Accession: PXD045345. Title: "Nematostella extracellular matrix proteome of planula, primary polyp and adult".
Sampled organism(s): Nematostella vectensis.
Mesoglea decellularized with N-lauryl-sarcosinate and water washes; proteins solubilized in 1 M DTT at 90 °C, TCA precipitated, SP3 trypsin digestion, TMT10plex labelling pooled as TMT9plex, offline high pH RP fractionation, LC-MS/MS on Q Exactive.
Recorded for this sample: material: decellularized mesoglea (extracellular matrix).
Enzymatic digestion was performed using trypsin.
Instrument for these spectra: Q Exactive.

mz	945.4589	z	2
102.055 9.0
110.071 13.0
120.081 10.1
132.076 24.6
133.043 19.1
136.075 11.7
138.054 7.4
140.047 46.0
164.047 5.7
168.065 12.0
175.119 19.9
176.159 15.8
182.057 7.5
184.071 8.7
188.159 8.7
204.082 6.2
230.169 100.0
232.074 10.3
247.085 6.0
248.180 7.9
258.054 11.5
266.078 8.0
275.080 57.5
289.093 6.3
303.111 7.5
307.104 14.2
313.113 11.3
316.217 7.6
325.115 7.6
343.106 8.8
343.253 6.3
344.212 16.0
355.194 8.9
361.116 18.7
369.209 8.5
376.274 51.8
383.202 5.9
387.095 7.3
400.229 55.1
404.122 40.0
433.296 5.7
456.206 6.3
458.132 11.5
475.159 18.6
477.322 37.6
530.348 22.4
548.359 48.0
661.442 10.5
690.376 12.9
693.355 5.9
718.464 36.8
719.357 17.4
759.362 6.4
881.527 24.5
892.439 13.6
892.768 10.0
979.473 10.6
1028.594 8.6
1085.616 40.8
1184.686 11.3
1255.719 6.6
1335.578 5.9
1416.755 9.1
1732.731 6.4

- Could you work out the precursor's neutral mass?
  (m/z − 1.00728) × 2 = 1888.903 Da.

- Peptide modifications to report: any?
  Yes. The peptide carries the following: carbamidomethylation on C2, carbamidomethylation on C5 and a TMT 6/10/11-plex tag on K15.

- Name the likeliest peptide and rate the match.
  NC[Carbamidomethyl]EAC[Carbamidomethyl]AVGFYGIATK[TMT6plex] (prob. 0.99)

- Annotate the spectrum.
  y1 (376.274) | y2 (477.322) | y3 (548.359) | y4 (661.442) | y5 (718.464) | y6 (881.527) | y7 (1028.594) | y8 (1085.616) | y9 (1184.686) | y10 (1255.719) | b2 (275.080) | b3 (404.122) | b4 (475.159) | y3-H2O (530.348) | b2-NH3 (258.054) | b3-NH3 (387.095) | b4-NH3 (458.132) | a2 (247.085) | AC[Carbamidomethyl] internal (232.074) | AC[Carbamidomethyl]A internal (303.111) | C[Carbamidomethyl]EA-H2O internal (343.106) | C[Carbamidomethyl]EA internal (361.116) | imm(E) (102.055) | imm(F) (120.081) | imm(C(cam)) (133.043) | imm(Y) (136.075) | whole tag (230.169)

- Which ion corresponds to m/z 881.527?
  That's y6 at m/z 881.527, in other words the last 6 residues (YGIATK), charge 1+.